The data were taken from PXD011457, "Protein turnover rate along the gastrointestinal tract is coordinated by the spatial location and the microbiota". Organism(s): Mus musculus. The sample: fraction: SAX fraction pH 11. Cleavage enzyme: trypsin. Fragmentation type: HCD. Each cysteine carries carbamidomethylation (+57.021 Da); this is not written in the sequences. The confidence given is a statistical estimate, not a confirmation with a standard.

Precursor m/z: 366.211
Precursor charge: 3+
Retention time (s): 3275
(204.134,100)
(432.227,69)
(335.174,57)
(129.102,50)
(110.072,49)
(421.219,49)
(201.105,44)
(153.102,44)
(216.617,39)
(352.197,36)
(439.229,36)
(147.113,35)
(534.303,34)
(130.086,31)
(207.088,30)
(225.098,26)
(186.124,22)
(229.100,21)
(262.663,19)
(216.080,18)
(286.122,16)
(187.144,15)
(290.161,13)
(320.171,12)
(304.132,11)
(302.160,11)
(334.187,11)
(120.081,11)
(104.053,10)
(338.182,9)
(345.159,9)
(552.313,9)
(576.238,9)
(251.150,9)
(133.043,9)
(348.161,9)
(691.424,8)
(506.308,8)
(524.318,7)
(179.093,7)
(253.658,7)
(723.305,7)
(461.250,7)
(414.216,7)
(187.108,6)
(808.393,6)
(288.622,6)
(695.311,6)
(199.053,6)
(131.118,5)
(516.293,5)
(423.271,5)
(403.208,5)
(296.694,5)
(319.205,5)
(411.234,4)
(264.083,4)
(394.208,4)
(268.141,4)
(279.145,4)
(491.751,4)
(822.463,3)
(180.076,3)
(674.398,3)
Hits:
1. TIHSLIPMGK | 99%
Share of listed intensity explained: 75%
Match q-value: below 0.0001
Organism: Mus musculus
Stretches of unproven order: T1-H3
Marked peaks:
y_1: 147.11
y_2: 204.13
y_3: 335.17
y_4: 432.23
y_4++: 216.62
b_3: 352.20
b_4: 439.23
b_5: 552.31
y_1-H2O: 129.10
y_1-NH3: 130.09
y_2-H2O: 186.12
y_2-NH3: 187.11
y_4-H2O: 414.22
b_3-H2O: 334.19
b_4-H2O: 421.22
b_5-H2O: 534.30
a_2: 187.14
a_4: 411.23
a_5: 524.32
int(PM-CO): 201.11
int(HS-H2O): 207.09
int(HS): 225.10
int(PM): 229.10
int(IH): 251.15
int(PMG): 286.12
int(IHS-H2O): 320.17
int(IHS): 338.18
immonium M: 104.05
immonium H: 110.07